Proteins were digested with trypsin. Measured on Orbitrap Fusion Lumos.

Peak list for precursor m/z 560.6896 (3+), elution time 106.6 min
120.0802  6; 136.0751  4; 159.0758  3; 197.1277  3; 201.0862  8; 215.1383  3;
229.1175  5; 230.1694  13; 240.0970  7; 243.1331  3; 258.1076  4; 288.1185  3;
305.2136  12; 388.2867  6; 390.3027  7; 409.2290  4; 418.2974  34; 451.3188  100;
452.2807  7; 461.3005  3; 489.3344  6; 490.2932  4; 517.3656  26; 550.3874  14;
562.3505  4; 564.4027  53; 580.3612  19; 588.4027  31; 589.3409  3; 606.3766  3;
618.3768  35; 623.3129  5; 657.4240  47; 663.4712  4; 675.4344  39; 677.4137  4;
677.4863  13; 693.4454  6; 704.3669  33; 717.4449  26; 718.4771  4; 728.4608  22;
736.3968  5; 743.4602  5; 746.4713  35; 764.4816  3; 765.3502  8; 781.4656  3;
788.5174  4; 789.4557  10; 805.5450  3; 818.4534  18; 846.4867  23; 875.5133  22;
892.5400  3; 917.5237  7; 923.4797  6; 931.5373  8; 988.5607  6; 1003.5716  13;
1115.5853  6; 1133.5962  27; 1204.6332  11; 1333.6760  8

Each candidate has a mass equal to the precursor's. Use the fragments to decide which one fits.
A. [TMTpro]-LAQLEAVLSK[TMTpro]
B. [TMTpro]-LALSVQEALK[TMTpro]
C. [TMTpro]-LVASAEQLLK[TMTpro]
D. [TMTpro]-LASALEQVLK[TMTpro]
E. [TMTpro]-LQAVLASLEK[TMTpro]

C = [TMTpro]-LVASAEQLLK[TMTpro]. Compare the matched b and y ions: 3 for A, 7 for B, 11 for C, 5 for D and 4 for E.

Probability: 99%
Peak identities:
159.0758  internal-AS
201.0862  internal-AE
240.0970  internal-EQ-H2O
258.1076  internal-EQ
288.1185  internal-SAE
305.2136  tag ion
390.3027  a(1)
418.2974  b(1)
451.3188  y(1)
517.3656  b(2)
564.4027  y(2)
588.4027  b(3)
657.4240  b(4)-H2O
675.4344  b(4)
677.4863  y(3)
718.4771  a(5)
728.4608  b(5)-H2O
746.4713  b(5)
788.5174  y(4)-NH3
805.5450  y(4)
875.5133  b(6)
1003.5716  b(7)
Apparently also in the isolation window: [TMTpro]-LAEVEAALEK[TMTpro], charge 3, m/z 561.01; its peaks: b(2) 489.3344, y(2) 580.3612, b(3) 618.3768, y(3) 693.4454, b(4) 717.4449, y(4) 764.4816, b(5) 846.4867, b(6) 917.5237, b(7) 988.5607